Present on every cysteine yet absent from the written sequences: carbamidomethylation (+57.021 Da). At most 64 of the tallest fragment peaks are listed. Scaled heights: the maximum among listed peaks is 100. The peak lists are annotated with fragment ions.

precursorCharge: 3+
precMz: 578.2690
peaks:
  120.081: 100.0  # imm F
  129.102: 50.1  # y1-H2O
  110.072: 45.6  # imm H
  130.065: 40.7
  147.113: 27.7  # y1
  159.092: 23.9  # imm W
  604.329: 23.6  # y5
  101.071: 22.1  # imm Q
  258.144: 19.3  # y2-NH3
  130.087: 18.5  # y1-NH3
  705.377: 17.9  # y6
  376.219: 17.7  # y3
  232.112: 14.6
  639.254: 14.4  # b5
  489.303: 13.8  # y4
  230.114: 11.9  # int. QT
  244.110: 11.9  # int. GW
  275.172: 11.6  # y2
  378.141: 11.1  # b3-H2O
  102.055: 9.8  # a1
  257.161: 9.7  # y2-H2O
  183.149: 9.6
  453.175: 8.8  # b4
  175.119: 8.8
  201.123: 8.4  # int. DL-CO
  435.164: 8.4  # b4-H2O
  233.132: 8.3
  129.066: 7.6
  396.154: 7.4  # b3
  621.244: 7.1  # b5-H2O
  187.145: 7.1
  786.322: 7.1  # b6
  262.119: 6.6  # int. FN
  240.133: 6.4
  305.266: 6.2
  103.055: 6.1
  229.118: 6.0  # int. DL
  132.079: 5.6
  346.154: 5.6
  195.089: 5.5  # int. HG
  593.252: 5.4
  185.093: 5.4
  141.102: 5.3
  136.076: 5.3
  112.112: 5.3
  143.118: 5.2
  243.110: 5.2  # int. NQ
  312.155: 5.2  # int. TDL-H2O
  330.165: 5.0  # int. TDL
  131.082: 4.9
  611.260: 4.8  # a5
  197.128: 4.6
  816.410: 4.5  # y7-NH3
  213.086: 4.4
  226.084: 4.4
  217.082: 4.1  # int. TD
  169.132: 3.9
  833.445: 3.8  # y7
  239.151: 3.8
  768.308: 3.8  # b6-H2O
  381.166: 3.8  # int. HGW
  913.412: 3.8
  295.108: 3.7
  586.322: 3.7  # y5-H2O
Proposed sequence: EEHGWFNQTDLTQK
Certainty: near certain, 99%
PTMs: none
Error: -0.1 ppm
Observed mass: 1731.785 Da

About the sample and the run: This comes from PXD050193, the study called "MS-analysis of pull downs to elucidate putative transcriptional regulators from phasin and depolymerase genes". The material is from Cupriavidus necator H16. The sample: strain: Re2058/pCB113 (derived from H16); material: promoter pull-down eluate from crude protein extract; medium: mineral salts medium with canola oil and urea; treatment: promoter DNA pull-down. The sample was digested using trypsin. Measurements were performed with Q Exactive HF as the instrument. These are deconvoluted peaks, so an ion of higher charge, the precursor included, can appear at its 1+ m/z.